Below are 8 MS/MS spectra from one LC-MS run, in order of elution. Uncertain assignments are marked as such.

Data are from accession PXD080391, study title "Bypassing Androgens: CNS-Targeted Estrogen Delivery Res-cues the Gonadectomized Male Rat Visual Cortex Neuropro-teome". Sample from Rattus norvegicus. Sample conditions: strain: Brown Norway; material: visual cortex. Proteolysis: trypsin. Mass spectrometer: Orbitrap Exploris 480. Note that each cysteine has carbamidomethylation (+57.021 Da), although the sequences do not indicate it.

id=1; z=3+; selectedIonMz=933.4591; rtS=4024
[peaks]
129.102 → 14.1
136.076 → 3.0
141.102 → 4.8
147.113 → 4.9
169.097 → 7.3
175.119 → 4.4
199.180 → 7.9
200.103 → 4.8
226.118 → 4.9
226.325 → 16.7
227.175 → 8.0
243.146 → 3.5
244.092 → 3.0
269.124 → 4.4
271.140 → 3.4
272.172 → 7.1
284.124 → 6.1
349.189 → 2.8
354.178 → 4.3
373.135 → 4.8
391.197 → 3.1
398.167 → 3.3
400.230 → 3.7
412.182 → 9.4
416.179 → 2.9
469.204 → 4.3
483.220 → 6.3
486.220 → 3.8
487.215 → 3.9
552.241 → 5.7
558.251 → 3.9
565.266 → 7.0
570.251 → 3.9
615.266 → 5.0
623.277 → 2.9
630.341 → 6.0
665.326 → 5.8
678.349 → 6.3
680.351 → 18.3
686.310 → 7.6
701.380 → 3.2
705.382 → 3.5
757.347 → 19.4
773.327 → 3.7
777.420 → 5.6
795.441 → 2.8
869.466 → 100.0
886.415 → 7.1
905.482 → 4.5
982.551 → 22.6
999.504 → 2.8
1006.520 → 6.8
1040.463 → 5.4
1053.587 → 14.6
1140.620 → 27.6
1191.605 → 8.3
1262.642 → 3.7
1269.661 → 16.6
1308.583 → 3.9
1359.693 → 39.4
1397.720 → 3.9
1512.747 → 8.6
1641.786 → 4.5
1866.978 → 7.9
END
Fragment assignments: y1 147.11 | y3 349.19 | y5 565.27 | y6 678.35 | y7 777.42 | y8 905.48 | y9 1006.52 | y11 1191.61 | y12 1262.64 | y13 1359.69 | y13 2+ 680.35 | b3 200.10 | b4 271.14 | b6 487.22 | b7 558.25 | b8 686.31 | b9 757.35 | b12 1040.46 | y1-H2O 129.10 | b6-H2O 469.20 | b15-H2O 1308.58 | a4 243.15 | internal APG 226.12 | internal PGE 284.12 | internal QAPG 354.18 | internal PGEQ 412.18 | internal SEAQ 416.18 | internal PGEQA 483.22 | internal PGEQAS 570.25
Best match: AAGASEAQAPGEQASLPAGQTQVLSEMAK (prob. 99%)
Mods: none
Chemical formula: C116H192N34O44S
Explained intensity: 39%
Source protein: GOLD domain-containing protein (Tmed8, A0ABK0M1P8)
Species: Rattus norvegicus
Observed mass: 2797.355 Da

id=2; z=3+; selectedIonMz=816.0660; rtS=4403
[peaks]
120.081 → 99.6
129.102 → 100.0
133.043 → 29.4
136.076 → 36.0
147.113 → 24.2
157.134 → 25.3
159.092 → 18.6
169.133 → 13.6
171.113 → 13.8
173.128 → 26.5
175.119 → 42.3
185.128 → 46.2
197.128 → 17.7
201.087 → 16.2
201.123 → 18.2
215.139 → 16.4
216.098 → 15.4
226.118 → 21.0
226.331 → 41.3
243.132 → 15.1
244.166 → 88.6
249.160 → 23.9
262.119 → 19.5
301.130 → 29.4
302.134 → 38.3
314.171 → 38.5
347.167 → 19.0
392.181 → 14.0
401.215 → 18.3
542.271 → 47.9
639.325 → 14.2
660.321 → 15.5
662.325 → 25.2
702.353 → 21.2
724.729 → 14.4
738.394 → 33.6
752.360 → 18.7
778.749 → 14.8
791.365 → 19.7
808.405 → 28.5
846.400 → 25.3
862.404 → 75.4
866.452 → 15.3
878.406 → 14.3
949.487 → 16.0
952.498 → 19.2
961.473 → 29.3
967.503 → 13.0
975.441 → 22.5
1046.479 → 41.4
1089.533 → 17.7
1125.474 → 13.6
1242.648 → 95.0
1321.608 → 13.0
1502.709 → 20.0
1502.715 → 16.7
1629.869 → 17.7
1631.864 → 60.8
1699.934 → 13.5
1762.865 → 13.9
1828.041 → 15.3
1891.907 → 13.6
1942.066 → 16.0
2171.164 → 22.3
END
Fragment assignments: y1 175.12 | y3 401.22 | y5 662.33 | y6 791.37 | y7 862.40 | y8 961.47 | y9 1089.53 | y13 1502.72 | b3 302.13 | Imm-F 120.08
Best match: SDVLNTSLNPTSQQVAEFNPER (prob. 90%)
Mods: none
Chemical formula: C103H164N30O39
Explained intensity: 21%
Source protein: Receptor-type tyrosine-protein phosphatase zeta (Ptprz1, Q62656)
Species: Rattus norvegicus
Observed mass: 2445.176 Da

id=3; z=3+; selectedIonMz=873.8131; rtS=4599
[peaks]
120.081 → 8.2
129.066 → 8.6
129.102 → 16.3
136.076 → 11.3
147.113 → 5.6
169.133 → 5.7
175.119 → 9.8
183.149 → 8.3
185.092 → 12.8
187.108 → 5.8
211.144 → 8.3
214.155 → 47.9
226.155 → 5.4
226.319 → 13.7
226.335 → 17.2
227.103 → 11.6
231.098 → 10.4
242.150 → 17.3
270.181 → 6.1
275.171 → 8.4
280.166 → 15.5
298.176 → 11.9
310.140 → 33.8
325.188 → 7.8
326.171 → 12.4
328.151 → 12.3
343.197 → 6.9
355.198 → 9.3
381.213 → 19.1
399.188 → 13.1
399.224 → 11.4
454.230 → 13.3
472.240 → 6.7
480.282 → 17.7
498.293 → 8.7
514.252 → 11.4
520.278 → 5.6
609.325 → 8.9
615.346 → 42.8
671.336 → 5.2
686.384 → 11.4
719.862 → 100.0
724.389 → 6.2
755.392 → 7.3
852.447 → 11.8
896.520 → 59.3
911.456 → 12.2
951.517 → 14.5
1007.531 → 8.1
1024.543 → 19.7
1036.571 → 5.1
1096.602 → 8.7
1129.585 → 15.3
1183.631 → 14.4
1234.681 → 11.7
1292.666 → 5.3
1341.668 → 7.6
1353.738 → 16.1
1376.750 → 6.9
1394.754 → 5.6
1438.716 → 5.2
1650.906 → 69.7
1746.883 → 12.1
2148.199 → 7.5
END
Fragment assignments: y1 147.11 | y2 275.17 | y5 615.35 | y6 686.38 | y8 896.52 | y10 1096.60 | y11 1183.63 | y13 1353.74 | y16 1650.91 | y21 2148.20 | b2 242.15 | b3 343.20 | b4 472.24 | y1-H2O 129.10 | b3-H2O 325.19 | b3-NH3 326.17 | b4-H2O 454.23 | b8-H2O 852.45 | b9-H2O 951.52 | a2 214.16 | internal PL-CO 183.15 | internal PS 185.09 | internal PL 211.14 | internal PK 226.16 | internal EP 227.10 | internal TE 231.10 | internal PSI-H2O 280.17 | internal PSI 298.18 | internal TEP-H2O 310.14 | internal TEP 328.15 | internal PSIG 355.20 | internal PSIT 399.22 | internal PSITV 498.29
Best match: QITEPSITVPSIGLSAEPLAPKDQK (prob. 99%)
Mods: none
Chemical formula: C116H195N29O39
Explained intensity: 59%
Source protein: Microtubule-associated protein 2 (Map2, P15146)
Species: Rattus norvegicus
Observed mass: 2618.417 Da

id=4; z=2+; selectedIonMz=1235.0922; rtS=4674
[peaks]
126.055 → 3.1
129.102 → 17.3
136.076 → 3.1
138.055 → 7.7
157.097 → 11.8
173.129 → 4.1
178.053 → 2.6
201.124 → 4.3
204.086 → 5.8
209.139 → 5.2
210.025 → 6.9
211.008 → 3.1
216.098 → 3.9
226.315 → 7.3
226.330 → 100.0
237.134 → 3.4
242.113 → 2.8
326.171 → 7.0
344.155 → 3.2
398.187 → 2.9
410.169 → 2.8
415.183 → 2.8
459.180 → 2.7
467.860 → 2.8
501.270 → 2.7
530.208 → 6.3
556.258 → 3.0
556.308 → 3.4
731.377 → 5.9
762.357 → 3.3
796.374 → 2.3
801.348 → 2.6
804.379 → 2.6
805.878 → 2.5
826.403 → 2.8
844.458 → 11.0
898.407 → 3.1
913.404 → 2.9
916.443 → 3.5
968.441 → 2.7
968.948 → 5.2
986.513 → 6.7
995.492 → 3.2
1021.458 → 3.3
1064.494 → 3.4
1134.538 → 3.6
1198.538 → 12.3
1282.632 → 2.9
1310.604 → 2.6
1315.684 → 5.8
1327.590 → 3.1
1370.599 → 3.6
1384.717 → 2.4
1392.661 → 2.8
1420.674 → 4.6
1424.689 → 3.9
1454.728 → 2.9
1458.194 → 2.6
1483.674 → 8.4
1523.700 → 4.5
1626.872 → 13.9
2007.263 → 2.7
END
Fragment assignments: y10 986.51 | y14 1454.73 | b2 157.10 | b13 1370.60 | b14 1483.67 | y6-H2O 556.31 | a2 129.10
Best match: GVEPSTEDLSAHM[+15.9949]LPLDSQGASLV (prob. 60%); or something else (prob. 40%)
Observed mass: 2468.170 Da
Another precursor seems to contribute: KGESVMVLPTLPEEEAKQLFPK (2+, m/z 1235.67): b5 501.27 | b7 731.38 | b8 844.46 | y11 1315.68 | y14 1626.87

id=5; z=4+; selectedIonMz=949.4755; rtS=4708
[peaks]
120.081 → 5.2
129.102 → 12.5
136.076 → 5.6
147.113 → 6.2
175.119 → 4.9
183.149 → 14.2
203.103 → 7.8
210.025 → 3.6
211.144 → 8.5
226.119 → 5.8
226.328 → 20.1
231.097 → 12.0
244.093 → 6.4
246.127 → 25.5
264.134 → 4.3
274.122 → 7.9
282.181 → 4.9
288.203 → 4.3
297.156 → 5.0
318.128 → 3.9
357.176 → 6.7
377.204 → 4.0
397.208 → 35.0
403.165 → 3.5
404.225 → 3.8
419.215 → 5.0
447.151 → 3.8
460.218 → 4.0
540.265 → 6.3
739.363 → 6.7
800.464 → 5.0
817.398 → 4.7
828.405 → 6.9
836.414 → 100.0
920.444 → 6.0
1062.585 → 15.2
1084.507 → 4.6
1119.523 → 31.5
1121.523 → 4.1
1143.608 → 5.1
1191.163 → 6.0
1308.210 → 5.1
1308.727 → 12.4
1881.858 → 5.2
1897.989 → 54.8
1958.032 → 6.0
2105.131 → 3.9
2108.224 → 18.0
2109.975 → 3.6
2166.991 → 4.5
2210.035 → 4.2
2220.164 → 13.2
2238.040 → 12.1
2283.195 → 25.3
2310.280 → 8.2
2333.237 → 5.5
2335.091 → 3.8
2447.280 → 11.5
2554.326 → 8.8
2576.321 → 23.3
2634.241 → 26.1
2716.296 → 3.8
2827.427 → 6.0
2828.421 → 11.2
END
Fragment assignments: y1 147.11 | y3 377.20 | y4 540.27 | y7 739.36 | y8 836.41 | y10 1062.59 | b2 244.09 | b3 357.18 | b18 2109.98 | b19 2166.99 | b20 2238.04 | b20 2+ 1119.52 | b21 2335.09 | b24 2634.24 | y1-H2O 129.10 | b25-NH3 2716.30 | a20 2210.04 | internal GAP 226.12 | internal API 282.18 | internal PGAA 297.16 | internal PIAD 397.21 | internal PGAAY 460.22 | Imm-F 120.08 | Imm-Y 136.08
Best match: QDLPKDCFIVYQGHHGDVGAPIADVILPGAAYTEK (prob. 90%)
Mods: only the fixed ones
Chemical formula: C171H260N44O52S
Explained intensity: 45%
Source protein: NADH-ubiquinone oxidoreductase 75 kDa subunit, mitochondrial (Ndufs1, Q66HF1)
Species: Rattus norvegicus
Observed mass: 3793.873 Da

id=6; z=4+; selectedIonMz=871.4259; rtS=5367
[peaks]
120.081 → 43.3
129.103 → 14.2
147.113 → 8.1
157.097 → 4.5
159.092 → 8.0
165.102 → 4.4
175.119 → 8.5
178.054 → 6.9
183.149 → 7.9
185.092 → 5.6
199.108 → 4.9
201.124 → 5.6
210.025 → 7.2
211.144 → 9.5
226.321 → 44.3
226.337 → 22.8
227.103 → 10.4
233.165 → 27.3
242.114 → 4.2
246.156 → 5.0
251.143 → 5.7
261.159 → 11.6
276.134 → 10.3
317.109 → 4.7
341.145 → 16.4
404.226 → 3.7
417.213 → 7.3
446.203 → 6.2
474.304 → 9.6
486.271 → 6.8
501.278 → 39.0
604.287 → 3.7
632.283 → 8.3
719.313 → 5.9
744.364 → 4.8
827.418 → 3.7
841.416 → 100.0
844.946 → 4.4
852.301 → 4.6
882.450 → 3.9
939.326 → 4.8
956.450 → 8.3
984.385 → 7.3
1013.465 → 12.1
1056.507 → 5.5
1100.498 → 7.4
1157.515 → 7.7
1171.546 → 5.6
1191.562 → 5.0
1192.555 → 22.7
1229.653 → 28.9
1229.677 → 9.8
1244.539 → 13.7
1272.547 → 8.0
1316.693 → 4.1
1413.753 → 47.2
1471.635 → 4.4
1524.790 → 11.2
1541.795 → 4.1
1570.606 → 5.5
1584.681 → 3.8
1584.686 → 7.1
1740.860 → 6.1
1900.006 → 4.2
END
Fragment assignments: y1 147.11 | y4 474.30 | y11 1229.68 | y12 1316.69 | y13 1413.75 | y15 2+ 844.95 | b2 261.16 | b10 1244.54 | b13 1584.68 | y1-H2O 129.10 | y14-NH3 1524.79 | a2 233.17 | internal PEN 341.15 | internal PLFQ 486.27 | Imm-F 120.08 | Imm-W 159.09
Best match: FILDGWHEMDPENPLFQPSPSMNNLVAQKK (prob. 90%)
Mods: none
Chemical formula: C157H236N40O46S2
Explained intensity: 32%
Observed mass: 3481.674 Da

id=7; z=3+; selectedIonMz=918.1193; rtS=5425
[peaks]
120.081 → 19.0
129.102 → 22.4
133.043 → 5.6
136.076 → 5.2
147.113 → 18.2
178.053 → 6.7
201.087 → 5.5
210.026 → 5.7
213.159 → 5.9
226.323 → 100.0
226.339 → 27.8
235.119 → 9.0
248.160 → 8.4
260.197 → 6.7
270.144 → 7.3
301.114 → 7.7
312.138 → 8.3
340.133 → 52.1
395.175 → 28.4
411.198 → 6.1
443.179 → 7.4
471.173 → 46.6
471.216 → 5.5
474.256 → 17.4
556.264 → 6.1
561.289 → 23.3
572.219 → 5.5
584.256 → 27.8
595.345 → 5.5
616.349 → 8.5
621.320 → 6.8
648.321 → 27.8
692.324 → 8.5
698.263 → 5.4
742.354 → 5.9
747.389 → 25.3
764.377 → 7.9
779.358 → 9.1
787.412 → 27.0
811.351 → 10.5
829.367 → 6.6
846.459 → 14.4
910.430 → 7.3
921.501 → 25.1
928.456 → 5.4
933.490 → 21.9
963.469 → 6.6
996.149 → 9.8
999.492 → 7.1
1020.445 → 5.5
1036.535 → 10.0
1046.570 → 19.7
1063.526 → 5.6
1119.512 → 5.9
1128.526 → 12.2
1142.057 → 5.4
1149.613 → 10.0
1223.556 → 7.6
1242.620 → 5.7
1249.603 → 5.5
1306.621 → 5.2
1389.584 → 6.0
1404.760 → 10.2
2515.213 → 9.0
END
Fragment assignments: y1 147.11 | y2 248.16 | y5 561.29 | y6 648.32 | y7 747.39 | y8 846.46 | y9 933.49 | y10 1046.57 | b6 692.32 | b7 779.36 | y1-H2O 129.10 | b13-H2O 1389.58 | Imm-F 120.08
Best match: FTDQSLSPEDAESLSVLSVVSPDTTK (prob. 90%)
Mods: none
Chemical formula: C118H190N28O47
Explained intensity: 26%
Observed mass: 2751.336 Da
Another precursor seems to contribute: AYHEQLSVAEITNACFEPANQMVK (3+, m/z 917.44): b6 742.35 | y7 787.41 | b8 928.46 | b9 999.49 | y9 1063.53 | b10 1128.53 | y10 1223.56

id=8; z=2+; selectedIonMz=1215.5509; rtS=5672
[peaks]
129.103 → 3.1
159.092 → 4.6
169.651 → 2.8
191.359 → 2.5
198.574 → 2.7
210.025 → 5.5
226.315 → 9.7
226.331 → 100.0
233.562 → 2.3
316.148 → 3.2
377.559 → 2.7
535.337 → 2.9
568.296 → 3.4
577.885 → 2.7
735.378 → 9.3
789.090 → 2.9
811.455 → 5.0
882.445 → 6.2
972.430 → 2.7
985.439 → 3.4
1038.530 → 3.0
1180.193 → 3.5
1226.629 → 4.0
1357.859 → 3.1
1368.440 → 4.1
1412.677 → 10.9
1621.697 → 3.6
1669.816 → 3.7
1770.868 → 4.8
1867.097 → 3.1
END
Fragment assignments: y6 735.38 | y7 882.45 | y9 1038.53 | y13 1412.68 | y16 1669.82 | y17 1770.87 | Imm-W 159.09
Best match: DGDWWTGTVGETSGVFPSNYVR (prob. 90%)
Mods: none
Chemical formula: C109H152N28O36
Explained intensity: 19%
Source protein: Intersectin-1 (Itsn1, Q9WVE9)
Species: Rattus norvegicus
Observed mass: 2429.087 Da